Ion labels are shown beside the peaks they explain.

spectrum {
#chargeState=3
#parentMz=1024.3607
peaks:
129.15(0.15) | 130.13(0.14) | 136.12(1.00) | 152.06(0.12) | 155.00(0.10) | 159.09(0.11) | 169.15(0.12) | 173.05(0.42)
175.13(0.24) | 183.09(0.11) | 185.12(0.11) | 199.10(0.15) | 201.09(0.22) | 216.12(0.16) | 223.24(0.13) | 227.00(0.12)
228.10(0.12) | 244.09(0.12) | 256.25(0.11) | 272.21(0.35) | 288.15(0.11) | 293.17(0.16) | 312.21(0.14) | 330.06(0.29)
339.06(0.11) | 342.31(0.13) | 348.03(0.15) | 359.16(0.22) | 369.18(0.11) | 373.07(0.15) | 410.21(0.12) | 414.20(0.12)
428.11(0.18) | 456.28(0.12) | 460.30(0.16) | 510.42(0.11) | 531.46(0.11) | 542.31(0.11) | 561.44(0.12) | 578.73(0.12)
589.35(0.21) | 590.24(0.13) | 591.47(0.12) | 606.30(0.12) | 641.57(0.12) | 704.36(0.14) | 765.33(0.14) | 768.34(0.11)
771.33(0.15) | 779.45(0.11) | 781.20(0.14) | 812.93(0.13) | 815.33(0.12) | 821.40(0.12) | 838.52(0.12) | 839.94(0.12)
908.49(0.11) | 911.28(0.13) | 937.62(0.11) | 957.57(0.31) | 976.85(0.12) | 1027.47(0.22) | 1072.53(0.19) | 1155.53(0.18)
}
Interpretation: no reliable match

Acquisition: Species sampled: Mus musculus. Mass spectrometer: Orbitrap Fusion Lumos. Low-resolution MS/MS; allow 0.5 m/z on fragment masses.